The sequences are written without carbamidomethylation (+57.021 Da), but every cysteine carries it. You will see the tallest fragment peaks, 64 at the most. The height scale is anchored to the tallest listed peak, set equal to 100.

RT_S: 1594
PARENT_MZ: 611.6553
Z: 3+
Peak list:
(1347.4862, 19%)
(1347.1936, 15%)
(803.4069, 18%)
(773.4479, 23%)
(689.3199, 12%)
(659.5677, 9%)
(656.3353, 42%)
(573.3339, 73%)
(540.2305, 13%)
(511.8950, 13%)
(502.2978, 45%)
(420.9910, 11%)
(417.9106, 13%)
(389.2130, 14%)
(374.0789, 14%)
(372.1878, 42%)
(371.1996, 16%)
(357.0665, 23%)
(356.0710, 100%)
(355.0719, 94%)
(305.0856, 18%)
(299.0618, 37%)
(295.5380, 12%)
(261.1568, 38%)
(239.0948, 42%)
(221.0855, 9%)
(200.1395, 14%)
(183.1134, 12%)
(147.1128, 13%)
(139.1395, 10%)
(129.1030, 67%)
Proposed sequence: KIENNGFQESLALQNK (0.99)
Modifications: none
Elemental formula: C79H129N23O27
Calculated monoisotopic mass: 1831.9428 Da
Precursor error: +0.7 ppm
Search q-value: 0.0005
Source protein: Eukaryotic translation initiation factor 5B (SMACR_01718, A0A8S9A5E6)
Position in protein: 641-656
Precursor neutral mass: 1831.944 Da
Peak identities:
y1-18 129.10
y1 147.11
y2 261.16
y3-17 372.19
y3 389.21
y4 502.30
y5 573.33
b6 656.34
y7 773.45
b7 803.41

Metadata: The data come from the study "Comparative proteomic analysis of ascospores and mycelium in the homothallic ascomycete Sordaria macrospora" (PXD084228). The sample is from Sordaria macrospora. Sample details: genotype: wild type; medium: SWG medium. The protease used was trypsin. Fragment spectra were generated by HCD and measured on Q Exactive HF.